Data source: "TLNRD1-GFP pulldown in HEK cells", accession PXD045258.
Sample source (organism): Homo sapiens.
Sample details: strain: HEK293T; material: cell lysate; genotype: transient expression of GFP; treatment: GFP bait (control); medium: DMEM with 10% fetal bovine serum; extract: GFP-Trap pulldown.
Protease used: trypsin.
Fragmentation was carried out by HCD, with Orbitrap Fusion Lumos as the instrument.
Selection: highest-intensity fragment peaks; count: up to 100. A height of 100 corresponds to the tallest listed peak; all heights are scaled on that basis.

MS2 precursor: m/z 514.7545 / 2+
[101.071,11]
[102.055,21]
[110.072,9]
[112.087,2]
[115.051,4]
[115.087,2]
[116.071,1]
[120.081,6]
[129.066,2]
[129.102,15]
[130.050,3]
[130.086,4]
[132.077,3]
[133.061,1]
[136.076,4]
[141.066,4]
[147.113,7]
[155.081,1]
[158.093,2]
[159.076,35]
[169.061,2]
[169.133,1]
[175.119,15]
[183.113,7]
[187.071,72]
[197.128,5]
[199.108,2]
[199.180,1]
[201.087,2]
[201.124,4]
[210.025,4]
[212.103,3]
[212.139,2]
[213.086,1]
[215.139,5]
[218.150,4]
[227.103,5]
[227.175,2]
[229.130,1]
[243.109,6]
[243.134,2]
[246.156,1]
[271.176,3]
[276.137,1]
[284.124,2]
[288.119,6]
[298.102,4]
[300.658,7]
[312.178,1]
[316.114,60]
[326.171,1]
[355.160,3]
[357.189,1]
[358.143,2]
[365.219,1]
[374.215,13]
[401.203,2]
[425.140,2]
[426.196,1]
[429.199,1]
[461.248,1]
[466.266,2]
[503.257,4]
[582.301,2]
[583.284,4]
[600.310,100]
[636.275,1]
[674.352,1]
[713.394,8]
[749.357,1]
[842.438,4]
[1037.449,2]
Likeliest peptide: DAEIPEGAAR 99%
Chemical formula: C42H69N13O17; Calculated monoisotopic mass: 1027.4934 Da; Precursor error: +1.0 ppm; Bonds covered: 7 of 9; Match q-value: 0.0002; Source protein: Insulin receptor substrate 4 (IRS4, O14654); Location: 675-684; Neutral mass: 1027.494 Da; Stretches of unproven order: D1-A2, G7-A8
Fragment ions: 101.071 = int(GA-CO); 102.055 = imm. E; 112.087 = imm. R-NH3; 129.066 = int(GA); 158.093 = y1-NH3; 159.076 = a2; 169.061 = b2-H2O; 175.119 = y1; 187.071 = b2; 199.108 = int(PE-CO); 201.087 = int(AE); 215.139 = int(EI-CO); 227.103 = int(PE); 229.130 = y2-NH3; 243.134 = int(EI); 246.156 = y2; 284.124 = int(PEG); 288.119 = a3; 298.102 = b3-H2O; 300.658 = y6²⁺; 316.114 = b3; 355.160 = int(PEGA); 357.189 = y4-NH3; 374.215 = y4; 401.203 = a4; 426.196 = int(PEGAA); 429.199 = b4; 503.257 = y5; 582.301 = y6-H2O; 583.284 = y6-NH3; 600.310 = y6; 713.394 = y7; 842.438 = y8